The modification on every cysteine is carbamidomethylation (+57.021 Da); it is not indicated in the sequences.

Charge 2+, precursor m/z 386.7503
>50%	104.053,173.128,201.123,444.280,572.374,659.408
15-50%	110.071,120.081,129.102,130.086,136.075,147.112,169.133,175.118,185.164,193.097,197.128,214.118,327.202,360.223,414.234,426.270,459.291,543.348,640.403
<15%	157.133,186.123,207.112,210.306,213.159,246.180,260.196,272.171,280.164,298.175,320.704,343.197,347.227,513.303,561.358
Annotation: 147.112 (y1 +K); 260.196 (y2 +L); 347.227 (y3 +S); 444.280 (y4 +P); 572.374 (y5 +K); 659.408 (y6 +S); 201.123 (b2 +LS); 426.270 (b4 +KP); 513.303 (b5 +S); 129.102 (y1-H2O); 130.086 (y1-NH3); 173.128 (a2); 280.164 (int PSL-H2O); 298.175 (int PSL)
Interpretation: LSKPSLK (confidence 95%)
Monoisotopic mass: 771.4854 Da | Mass error: +0.8 ppm | Protein match: DNA excision repair protein ERCC-6 (LOC116299309, A0A6P8ID01) | Location: 303-309 | Measured neutral mass: 771.486 Da

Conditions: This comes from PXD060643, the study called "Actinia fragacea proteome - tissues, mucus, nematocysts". Species of origin: Actinia fragacea. Experimental condition: material: nematocysts; extract: SDT buffer protein extract, trypsin digest. The protein sample was treated with trypsin for digestion. Instrument | Q Exactive HF.